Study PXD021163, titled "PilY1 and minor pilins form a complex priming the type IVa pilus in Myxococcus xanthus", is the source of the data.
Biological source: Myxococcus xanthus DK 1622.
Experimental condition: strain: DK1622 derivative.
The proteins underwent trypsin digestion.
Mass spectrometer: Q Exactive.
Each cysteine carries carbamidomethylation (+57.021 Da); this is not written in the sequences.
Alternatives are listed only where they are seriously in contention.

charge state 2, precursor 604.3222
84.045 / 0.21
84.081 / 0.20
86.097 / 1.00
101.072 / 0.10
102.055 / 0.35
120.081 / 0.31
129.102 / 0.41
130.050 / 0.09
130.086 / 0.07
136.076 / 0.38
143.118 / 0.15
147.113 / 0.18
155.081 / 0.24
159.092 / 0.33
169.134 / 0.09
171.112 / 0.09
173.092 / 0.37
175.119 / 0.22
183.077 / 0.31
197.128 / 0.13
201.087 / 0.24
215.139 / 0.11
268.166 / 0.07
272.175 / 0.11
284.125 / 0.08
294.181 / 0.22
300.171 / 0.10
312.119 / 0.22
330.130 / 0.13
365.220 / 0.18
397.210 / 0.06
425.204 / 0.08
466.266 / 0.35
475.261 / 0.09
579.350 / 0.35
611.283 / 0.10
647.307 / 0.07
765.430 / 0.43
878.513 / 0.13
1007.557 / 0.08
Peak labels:
| m/z | ion |
|---|---|
| 147.113 | y1 +K |
| 294.181 | y2 +F |
| 365.220 | y3 +A |
| 466.266 | y4 +T |
| 579.350 | y5 +L |
| 765.430 | y6 +W |
| 878.513 | y7 +L |
| 1007.557 | y8 +E |
| 201.087 | b2 +EA |
| 330.130 | b3 +E |
| 129.102 | y1-H2O |
| 130.086 | y1-NH3 |
| 183.077 | b2-H2O |
| 312.119 | b3-H2O |
| 425.204 | b4-H2O |
| 611.283 | b5-H2O |
| 102.055 | a1 |
| 173.092 | a2 |
| 197.128 | LT-H2O internal |
| 215.139 | LT internal |
| 272.175 | LW-CO internal |
| 300.171 | LW internal |
| 84.045 | imm E-H2O |
| 84.081 | imm K-NH3 |
| 86.097 | imm L/I |
| 120.081 | imm F |
| 159.092 | imm W |
Hits:
- EAELWLTAFK, 0.99
PTMs: none; Calculated mass: 1206.6285 Da; Error: +1.1 ppm; Matched intensity: 79%; Species: Myxococcus xanthus; Precursor neutral mass: 1206.630 Da; Stretches of unproven order: E1-A2